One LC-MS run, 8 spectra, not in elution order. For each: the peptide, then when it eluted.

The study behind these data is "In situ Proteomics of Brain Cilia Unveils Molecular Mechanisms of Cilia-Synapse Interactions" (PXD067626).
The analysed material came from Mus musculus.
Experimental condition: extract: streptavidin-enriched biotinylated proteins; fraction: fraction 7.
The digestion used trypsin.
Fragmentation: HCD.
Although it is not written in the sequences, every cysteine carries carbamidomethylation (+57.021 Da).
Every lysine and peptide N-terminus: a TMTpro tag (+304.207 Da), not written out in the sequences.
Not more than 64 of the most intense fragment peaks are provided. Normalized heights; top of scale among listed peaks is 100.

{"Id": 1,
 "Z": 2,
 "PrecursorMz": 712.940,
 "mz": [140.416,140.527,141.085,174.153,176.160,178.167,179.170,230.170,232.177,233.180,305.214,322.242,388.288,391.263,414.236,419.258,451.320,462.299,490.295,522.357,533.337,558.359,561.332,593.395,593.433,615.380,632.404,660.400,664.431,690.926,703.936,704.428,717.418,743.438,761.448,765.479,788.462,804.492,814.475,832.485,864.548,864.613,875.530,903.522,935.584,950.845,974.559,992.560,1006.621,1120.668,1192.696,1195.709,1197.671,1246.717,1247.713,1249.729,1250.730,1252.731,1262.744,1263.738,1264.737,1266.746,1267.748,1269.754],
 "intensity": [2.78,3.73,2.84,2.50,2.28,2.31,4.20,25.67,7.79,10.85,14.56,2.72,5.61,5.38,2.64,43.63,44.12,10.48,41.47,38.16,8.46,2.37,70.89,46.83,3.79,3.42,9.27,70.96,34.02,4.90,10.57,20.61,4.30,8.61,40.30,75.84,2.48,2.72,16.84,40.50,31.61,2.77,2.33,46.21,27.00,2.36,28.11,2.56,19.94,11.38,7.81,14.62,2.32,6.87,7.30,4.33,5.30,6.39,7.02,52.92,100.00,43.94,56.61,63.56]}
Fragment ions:
305.21,intact tag
391.26,a1
419.26,b1
451.32,y1
462.30,a2
490.30,b2
522.36,y2
533.34,a3
561.33,b3
593.40,y3
632.40,a4
660.40,b4
664.43,y4
703.94,prec-H2O^2+
704.43,prec-NH3^2+
743.44,b5-H2O
761.45,b5
765.48,y5
804.49,a6
814.48,b6-H2O
832.49,b6
864.55,y6
875.53,a7
903.52,b7
935.58,y7
974.56,b8
1006.62,y8
Likeliest peptide: NAAVTAAAK 0.99
Elution time: 20.9 minutes

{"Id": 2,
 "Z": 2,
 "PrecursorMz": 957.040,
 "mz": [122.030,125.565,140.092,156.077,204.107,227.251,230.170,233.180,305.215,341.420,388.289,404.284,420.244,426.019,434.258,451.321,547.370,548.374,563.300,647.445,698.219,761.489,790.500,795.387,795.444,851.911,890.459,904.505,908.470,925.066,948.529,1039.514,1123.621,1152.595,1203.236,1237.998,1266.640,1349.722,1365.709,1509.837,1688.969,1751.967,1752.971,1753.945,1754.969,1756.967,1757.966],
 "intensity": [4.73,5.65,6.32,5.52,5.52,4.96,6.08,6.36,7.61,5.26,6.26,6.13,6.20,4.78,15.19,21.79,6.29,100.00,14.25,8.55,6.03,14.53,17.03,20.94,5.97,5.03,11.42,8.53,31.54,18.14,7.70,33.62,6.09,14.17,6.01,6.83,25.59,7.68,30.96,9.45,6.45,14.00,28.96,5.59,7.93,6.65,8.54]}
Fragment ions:
305.22,intact tag
434.26,b1
451.32,y1
548.37,y2
563.30,b2
647.45,y3
761.49,y4
795.39,b4
890.46,b5-H2O
908.47,b5
948.53,prec-NH3^2+
1039.51,b6
1152.60,b7
1266.64,b8
1365.71,b9
Likeliest peptide: EEMTLMLNVPK 0.99
Elution time: 74.1 minutes

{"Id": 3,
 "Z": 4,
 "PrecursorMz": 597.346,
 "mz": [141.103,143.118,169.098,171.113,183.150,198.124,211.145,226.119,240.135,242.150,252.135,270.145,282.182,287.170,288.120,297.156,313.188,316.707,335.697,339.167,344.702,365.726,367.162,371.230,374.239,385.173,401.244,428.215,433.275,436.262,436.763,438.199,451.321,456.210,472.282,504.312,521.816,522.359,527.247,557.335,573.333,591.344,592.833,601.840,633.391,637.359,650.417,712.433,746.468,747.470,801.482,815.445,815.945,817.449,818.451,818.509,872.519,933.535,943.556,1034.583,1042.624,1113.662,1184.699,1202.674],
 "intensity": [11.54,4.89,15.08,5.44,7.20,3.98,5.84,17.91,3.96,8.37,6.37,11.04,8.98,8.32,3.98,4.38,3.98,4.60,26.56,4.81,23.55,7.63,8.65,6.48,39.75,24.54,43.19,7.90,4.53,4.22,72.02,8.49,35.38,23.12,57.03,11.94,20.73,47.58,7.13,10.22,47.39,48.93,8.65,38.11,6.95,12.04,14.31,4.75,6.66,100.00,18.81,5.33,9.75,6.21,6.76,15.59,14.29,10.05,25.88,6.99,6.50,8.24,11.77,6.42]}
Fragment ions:
141.10,internal-AP-CO
143.12,internal-AV-CO
169.10,internal-AP
171.11,internal-AV
183.15,internal-PL-CO
198.12,internal-PQ-CO
211.15,internal-PL
226.12,internal-PQ
240.14,internal-AAP
242.15,internal-AAV
252.14,internal-PAT-H2O
270.15,internal-PAT
282.18,internal-PLA
288.12,internal-ATD
297.16,internal-APQ
313.19,internal-AAVA
365.73,y4-NH3^2+
374.24,y4^2+
385.17,internal-PATD
401.24,y5-NH3^2+
433.28,b2
451.32,y1
456.21,internal-PATDA
504.31,b3
522.36,y2
573.33,b4-H2O
591.34,b4
601.84,y9^2+
633.39,y3-NH3
637.36,y10^2+
650.42,y3
747.47,y4
801.48,b6
818.51,y5
872.52,b7
933.54,y6
943.56,b8
1034.58,y7
1042.62,b9
1113.66,b10
1184.70,b11
1202.67,y9
Likeliest peptide: GAASPLAAVAAPATDAPQAK 0.99
Elution time: 61.4 minutes

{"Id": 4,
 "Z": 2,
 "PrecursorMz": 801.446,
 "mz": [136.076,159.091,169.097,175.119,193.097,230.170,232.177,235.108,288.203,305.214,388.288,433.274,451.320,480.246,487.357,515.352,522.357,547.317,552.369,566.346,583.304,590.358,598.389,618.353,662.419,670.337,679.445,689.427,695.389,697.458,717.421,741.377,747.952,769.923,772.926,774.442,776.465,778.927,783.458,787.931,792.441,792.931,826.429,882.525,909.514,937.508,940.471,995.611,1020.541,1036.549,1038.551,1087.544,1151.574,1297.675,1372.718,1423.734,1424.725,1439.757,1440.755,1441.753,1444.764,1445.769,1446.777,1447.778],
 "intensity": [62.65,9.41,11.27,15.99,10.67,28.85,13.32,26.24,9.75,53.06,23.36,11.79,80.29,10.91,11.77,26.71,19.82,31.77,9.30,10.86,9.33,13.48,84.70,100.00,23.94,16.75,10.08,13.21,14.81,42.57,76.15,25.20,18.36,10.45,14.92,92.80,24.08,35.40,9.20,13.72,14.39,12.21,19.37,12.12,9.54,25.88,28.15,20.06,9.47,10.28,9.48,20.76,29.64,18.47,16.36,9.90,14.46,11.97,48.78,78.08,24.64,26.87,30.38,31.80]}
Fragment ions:
305.21,intact tag
451.32,y1
487.36,a2
515.35,b2
566.35,y2
662.42,b3
695.39,y3
776.47,b4
792.44,prec-H2O^2+
792.93,prec-NH3^2+
826.43,y4
940.47,y5
1036.55,b6
1087.54,y6
1151.57,b7
Likeliest peptide: PLFNMEDK 0.99
Elution time: 67.3 minutes

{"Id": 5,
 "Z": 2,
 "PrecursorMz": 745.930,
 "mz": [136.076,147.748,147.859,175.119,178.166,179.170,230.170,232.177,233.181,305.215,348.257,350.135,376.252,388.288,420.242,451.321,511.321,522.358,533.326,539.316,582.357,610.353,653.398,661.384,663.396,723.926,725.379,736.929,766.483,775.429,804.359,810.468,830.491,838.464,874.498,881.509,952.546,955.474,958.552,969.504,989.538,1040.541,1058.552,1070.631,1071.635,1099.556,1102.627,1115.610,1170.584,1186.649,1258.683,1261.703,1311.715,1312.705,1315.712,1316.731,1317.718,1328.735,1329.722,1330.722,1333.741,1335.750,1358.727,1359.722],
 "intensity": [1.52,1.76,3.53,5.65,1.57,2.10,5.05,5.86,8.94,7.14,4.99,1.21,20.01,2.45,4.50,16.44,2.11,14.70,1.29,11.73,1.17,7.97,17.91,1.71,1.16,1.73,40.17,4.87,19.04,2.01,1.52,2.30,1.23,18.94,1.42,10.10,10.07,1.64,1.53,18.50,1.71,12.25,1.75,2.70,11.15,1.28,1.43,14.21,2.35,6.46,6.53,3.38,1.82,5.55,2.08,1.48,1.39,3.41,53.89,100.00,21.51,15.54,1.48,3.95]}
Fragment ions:
136.08,Y immonium
305.22,intact tag
348.26,a1
350.14,internal-YAD
376.25,b1
451.32,y1
511.32,a2
522.36,y2
539.32,b2
582.36,a3
610.35,b3
653.40,y3
725.38,b4
736.93,prec-H2O^2+
766.48,y4
810.47,a5
838.46,b5
881.51,y5
952.55,y6
969.50,b6
1040.54,b7
1115.61,y7
Likeliest peptide: AYADIMAK 0.99
Elution time: 54.4 minutes

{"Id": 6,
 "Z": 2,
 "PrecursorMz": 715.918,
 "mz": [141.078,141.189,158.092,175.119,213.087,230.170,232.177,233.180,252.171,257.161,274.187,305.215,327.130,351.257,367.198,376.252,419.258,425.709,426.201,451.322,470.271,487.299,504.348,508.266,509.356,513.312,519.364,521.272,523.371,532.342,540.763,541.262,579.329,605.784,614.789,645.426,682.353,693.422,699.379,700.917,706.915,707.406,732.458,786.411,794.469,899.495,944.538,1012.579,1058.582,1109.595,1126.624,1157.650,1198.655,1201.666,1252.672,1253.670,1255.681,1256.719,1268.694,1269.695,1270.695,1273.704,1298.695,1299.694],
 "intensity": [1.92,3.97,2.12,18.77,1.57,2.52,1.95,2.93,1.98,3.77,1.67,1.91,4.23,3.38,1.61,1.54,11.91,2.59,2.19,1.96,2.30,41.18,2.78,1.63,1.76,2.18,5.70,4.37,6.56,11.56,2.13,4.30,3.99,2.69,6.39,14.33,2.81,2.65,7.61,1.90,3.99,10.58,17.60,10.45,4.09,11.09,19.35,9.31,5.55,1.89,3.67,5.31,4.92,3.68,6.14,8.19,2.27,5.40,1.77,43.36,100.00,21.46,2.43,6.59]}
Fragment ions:
158.09,y1-NH3
175.12,y1
213.09,internal-PD
257.16,y2-NH3
274.19,y2
305.22,intact tag
327.13,internal-PDN
419.26,b1
426.20,internal-PDNV
470.27,y4-NH3
487.30,y4
504.35,a2
532.34,b2
645.43,b3
682.35,y6-NH3
699.38,y6
706.92,prec-H2O^2+
707.41,prec-NH3^2+
732.46,b4
786.41,y7
899.50,y8
944.54,b6
1012.58,y9
1058.58,b7
1157.65,b8
1256.72,b9
Likeliest peptide: NLLSPDNVVR 0.99
Elution time: 49.1 minutes

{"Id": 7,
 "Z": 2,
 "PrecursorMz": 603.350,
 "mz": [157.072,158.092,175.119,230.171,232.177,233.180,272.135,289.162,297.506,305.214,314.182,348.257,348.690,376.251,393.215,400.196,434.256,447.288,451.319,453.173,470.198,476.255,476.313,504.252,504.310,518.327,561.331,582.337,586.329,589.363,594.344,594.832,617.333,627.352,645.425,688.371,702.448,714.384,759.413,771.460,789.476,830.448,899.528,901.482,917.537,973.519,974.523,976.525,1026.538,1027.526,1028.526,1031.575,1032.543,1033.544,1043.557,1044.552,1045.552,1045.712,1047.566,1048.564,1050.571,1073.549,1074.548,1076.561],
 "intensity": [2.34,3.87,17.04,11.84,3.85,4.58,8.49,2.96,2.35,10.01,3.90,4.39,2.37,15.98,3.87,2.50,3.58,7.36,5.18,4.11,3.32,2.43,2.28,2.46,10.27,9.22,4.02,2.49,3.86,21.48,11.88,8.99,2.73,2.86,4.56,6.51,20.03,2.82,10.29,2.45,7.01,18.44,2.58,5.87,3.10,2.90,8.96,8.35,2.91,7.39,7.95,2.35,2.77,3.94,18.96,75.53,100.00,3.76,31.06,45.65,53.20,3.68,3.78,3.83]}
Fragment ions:
158.09,y1-NH3
175.12,y1
272.14,y2-NH3
289.16,y2
305.21,intact tag
348.26,a1
376.25,b1
400.20,y3-NH3
447.29,b2
504.25,y4
518.33,b3
589.36,b4
594.34,prec-H2O^2+
594.83,prec-NH3^2+
617.33,y5
688.37,y6
702.45,b5
759.41,y7
771.46,b6-H2O
789.48,b6
830.45,y8
899.53,b7-H2O
917.54,b7
1031.58,b8
Likeliest peptide: AAAALSQNR 0.99
Elution time: 15.4 minutes

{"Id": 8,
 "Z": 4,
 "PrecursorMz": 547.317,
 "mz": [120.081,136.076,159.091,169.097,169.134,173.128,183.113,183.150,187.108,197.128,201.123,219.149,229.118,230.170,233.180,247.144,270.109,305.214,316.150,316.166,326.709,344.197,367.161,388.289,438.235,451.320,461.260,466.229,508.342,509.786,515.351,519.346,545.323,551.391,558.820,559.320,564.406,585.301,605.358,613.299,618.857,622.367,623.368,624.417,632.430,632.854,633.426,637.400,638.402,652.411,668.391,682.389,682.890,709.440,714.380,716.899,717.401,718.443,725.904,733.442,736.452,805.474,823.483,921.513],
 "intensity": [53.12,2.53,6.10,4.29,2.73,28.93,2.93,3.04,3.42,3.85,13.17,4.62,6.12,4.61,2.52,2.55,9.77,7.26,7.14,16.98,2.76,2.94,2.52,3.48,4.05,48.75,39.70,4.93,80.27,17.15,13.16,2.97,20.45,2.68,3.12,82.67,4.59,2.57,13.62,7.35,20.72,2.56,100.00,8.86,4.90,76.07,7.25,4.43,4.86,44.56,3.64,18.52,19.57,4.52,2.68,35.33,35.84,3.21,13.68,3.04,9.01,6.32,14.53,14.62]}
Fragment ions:
120.08,F immonium
169.10,internal-VS-H2O
169.13,internal-PV-CO
173.13,internal-SL-CO
183.11,internal-SL-H2O
187.11,internal-VS
197.13,internal-PV
201.12,internal-SL
219.15,internal-VF-CO
229.12,internal-LD
247.14,internal-VF
270.11,internal-PGD
305.21,intact tag
316.15,internal-SLD
326.71,b3^2+
344.20,internal-PVF
367.16,internal-PGDP
451.32,y1
461.26,b6^2+
466.23,internal-PGDPV
508.34,y2
509.79,b7^2+
515.35,b2
559.32,b8^2+
605.36,y3-H2O
613.30,internal-PGDPVF
623.37,y3
624.42,a3
632.85,b9^2+
652.41,b3
682.39,b10^2+
682.89,b10^2+ iso1
716.90,b11-H2O^2+
717.40,b11-H2O^2+ iso1
718.44,y4-H2O
725.90,b11^2+
736.45,y4
805.47,y5-H2O
823.48,y5
921.51,b6
Likeliest peptide: PLHPGDPVFVSLDGK 0.99
Elution time: 72.0 minutes